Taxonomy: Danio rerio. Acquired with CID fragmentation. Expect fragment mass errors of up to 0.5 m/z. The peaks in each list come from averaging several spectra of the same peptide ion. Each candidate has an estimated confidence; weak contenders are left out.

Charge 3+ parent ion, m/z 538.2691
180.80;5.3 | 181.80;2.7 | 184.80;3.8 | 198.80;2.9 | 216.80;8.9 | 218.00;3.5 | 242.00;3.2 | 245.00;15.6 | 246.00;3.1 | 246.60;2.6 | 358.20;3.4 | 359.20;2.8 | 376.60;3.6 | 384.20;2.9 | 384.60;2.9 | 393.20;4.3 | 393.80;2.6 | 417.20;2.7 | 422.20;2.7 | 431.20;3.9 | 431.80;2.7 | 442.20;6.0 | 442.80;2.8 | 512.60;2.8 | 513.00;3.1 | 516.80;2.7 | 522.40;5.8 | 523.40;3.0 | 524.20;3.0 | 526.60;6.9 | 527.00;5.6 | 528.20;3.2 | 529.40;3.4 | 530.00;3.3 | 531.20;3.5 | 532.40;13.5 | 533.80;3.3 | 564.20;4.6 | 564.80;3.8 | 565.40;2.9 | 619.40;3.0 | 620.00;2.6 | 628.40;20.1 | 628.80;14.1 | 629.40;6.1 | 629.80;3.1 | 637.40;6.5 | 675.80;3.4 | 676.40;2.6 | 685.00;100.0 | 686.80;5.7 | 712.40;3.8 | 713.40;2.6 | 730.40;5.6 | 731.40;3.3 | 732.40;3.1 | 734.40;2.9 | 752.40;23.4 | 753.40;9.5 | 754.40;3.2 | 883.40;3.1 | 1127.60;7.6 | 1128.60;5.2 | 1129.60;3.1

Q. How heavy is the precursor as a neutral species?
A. It is 1611.785 Da, since (m/z − 1.00728) × 3 gives that value.

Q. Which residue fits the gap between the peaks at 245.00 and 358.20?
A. Between the peaks lies a gap of 113.20, matching leucine or isoleucine (L/I), for which the residue mass is 113.08.

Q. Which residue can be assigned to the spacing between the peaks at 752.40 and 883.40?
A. Observed difference: 131.00. Matching residue: methionine (M). Residue mass: 131.04.

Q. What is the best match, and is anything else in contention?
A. {"DELKPFMDDYLVK": "99%"}

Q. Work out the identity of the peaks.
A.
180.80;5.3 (?) | 181.80;2.7 (?) | 184.80;3.8 (?) | 198.80;2.9 (?) | 216.80;8.9 (?) | 218.00;3.5 (?) | 242.00;3.2 (?) | 245.00;15.6 (b2) | 246.00;3.1 (?) | 246.60;2.6 (?) | 358.20;3.4 (b3) | 359.20;2.8 (?) | 376.60;3.6 (?) | 384.20;2.9 (?) | 384.60;2.9 (?) | 393.20;4.3 (?) | 393.80;2.6 (?) | 417.20;2.7 (?) | 422.20;2.7 (?) | 431.20;3.9 (b7 2+) | 431.80;2.7 (?) | 442.20;6.0 (y7 2+) | 442.80;2.8 (?) | 512.60;2.8 (?) | 513.00;3.1 (?) | 516.80;2.7 (?) | 522.40;5.8 (y4) | 523.40;3.0 (?) | 524.20;3.0 (?) | 526.60;6.9 (?) | 527.00;5.6 (?) | 528.20;3.2 (?) | 529.40;3.4 (?) | 530.00;3.3 (?) | 531.20;3.5 (?) | 532.40;13.5 (parent-H2O 3+) | 533.80;3.3 (?) | 564.20;4.6 (?) | 564.80;3.8 (?) | 565.40;2.9 (?) | 619.40;3.0 (?) | 620.00;2.6 (?) | 628.40;20.1 (y10 2+) | 628.80;14.1 (?) | 629.40;6.1 (?) | 629.80;3.1 (?) | 637.40;6.5 (y5) | 675.80;3.4 (?) | 676.40;2.6 (?) | 685.00;100.0 (y11 2+) | 686.80;5.7 (?) | 712.40;3.8 (b6-H2O) | 713.40;2.6 (?) | 730.40;5.6 (b6) | 731.40;3.3 (b6 M+1) | 732.40;3.1 (?) | 734.40;2.9 (?) | 752.40;23.4 (y6) | 753.40;9.5 (y6 M+1) | 754.40;3.2 (?) | 883.40;3.1 (y7) | 1127.60;7.6 (y9) | 1128.60;5.2 (y9 M+1) | 1129.60;3.1 (?)

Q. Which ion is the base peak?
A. The peak at m/z 685.00 is y11 2+: the last 11 residues (LKPFMDDYLVK), charge 2+.

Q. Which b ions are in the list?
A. b2, b3, b6 and b7.

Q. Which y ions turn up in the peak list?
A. y4, y5, y6, y7, y9, y10 and y11.